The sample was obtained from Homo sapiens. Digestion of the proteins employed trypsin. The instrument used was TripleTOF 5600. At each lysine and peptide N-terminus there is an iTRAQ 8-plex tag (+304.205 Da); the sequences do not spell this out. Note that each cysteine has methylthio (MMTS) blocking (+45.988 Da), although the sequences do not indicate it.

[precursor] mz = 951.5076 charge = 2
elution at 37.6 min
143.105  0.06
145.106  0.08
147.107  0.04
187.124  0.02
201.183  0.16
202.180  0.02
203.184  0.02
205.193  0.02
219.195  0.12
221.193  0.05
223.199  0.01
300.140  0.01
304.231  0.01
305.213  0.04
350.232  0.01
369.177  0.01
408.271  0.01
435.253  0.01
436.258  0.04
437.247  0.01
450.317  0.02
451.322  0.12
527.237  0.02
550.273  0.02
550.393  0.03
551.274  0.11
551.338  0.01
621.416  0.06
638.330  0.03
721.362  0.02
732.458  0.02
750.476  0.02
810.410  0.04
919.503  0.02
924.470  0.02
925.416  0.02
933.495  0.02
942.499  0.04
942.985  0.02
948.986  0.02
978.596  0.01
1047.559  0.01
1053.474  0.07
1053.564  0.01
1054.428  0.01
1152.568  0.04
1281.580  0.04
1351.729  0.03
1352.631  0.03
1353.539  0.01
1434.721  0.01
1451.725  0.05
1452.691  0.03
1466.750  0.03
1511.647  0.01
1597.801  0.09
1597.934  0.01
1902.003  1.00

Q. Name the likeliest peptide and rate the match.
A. MDSTANEVEAVK
Match confidence: high, 99%

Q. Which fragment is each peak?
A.
y1 451.322
y2 550.393
y3 621.416
y4 750.476
y6 978.596
y10 1351.729
y11 1466.750
b1 436.258
b2 551.274
b3 638.330
b5 810.410
b7 1053.474
b8 1152.568
b9 1281.580
b10 1352.631
b11 1451.725
y4-H2O 732.458
b4-H2O 721.362
precursor-H2O²⁺ 942.499
precursor-NH3²⁺ 942.985
cleaved tag 305.213

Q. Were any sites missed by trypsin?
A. No missed cleavages.

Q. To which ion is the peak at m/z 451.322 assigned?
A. Peak at m/z 451.322, assigned y1: the last residue (K), charge 1+.

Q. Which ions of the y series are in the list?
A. y1, y2, y3, y4, y6, y10 and y11.